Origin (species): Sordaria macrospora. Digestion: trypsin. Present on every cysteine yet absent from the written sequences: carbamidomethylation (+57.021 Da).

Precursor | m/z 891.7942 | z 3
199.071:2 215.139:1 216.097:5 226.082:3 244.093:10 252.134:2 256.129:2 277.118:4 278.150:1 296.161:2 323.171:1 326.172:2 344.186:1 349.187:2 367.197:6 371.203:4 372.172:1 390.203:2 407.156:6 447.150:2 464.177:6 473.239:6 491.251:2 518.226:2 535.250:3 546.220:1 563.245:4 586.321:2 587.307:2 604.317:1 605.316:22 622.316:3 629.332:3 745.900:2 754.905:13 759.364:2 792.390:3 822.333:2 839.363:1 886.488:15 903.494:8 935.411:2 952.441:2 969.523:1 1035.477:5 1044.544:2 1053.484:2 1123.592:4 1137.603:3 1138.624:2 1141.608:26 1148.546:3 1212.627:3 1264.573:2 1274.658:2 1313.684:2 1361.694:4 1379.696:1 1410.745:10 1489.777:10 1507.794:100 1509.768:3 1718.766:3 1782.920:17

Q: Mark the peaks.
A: 371.203 [y3 +HSK], 605.316 [y5 +PH], 886.488 [y8 +PAI], 1141.608 [y11 +PGT], 1313.684 [y13 +TA], 1410.745 [y14 +P], 1507.794 [y15 +P], 244.093 [b2 +NE], 407.156 [b3 +Y], 464.177 [b4 +G], 563.245 [b5 +V], 839.363 [b7 +FE], 952.441 [b8 +I], 1053.484 [b9 +T], 587.307 [y5-H2O], 969.523 [y9-H2O], 1123.592 [y11-H2O], 1489.777 [y15-H2O], 226.082 [b2-H2O], 447.150 [b4-NH3], 546.220 [b5-NH3], 822.333 [b7-NH3], 935.411 [b8-NH3], 1035.477 [b9-H2O], 216.097 [a2], 535.250 [a5], 215.139 [internal IT], 256.129 [internal PGT], 277.118 [internal FE], 278.150 [internal PPT-H2O], 296.161 [internal PPT], 367.197 [internal PPTA], 390.203 [internal FEI], 491.251 [internal FEIT]

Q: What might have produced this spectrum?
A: NEYGVFEITIPPTAPGTPAIPHHSK (confident)

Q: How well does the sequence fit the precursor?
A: The calculated m/z comes out at 891.7939, for an error of +0.3 ppm.

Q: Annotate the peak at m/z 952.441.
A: The peak at m/z 952.441 is assigned to b8, which represents the first 8 residues (NEYGVFEI), charge 1+.